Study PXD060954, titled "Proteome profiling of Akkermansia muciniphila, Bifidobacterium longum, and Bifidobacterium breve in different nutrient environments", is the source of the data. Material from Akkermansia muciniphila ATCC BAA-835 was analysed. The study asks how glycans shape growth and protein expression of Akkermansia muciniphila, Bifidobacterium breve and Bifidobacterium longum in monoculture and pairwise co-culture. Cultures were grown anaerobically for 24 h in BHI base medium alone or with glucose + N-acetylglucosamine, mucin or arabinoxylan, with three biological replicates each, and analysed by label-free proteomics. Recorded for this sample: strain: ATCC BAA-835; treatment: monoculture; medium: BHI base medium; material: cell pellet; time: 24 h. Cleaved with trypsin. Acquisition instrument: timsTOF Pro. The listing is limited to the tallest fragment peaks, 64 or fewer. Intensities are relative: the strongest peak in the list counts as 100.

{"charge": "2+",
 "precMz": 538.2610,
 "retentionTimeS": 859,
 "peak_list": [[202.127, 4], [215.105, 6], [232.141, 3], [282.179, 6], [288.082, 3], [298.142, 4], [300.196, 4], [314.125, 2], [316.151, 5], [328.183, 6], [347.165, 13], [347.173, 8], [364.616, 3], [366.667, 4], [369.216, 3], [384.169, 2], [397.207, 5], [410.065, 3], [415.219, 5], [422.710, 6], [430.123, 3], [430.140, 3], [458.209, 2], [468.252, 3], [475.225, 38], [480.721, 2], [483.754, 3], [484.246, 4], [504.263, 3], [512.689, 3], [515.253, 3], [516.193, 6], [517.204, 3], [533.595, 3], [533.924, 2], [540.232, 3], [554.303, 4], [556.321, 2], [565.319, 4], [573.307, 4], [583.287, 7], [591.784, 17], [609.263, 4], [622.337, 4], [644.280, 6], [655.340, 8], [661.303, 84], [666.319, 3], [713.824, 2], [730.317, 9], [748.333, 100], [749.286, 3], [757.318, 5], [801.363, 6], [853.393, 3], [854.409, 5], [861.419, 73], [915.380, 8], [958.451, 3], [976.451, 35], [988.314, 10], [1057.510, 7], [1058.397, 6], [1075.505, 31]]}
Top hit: VDLSWQDGR
Chance of being right: 99%
Close rivals: -
Mods: none | Monoisotopic mass: 1074.5094 Da | Precursor mass error: -1.8 ppm | Intensity explained: 65% | Bond coverage: 7 of 8 | Protein: Glycoside hydrolase family 95 (Amuc_0186, B2UM81) | Order not fixed by the main ion series: G8-R9
Fragment matches:
m/z 215.105: b2
m/z 232.141: y2
m/z 298.142: int. DLS-18
m/z 300.196: a3
m/z 316.151: int. DLS
m/z 328.183: b3
m/z 347.165: y3
m/z 397.207: b4-18
m/z 415.219: b4
m/z 475.225: y4
m/z 517.204: int. SWQD
m/z 583.287: b5-18
m/z 644.280: y5-17
m/z 661.303: y5
m/z 730.317: y6-18
m/z 748.333: y6
m/z 861.419: y7
m/z 958.451: y8-18
m/z 976.451: y8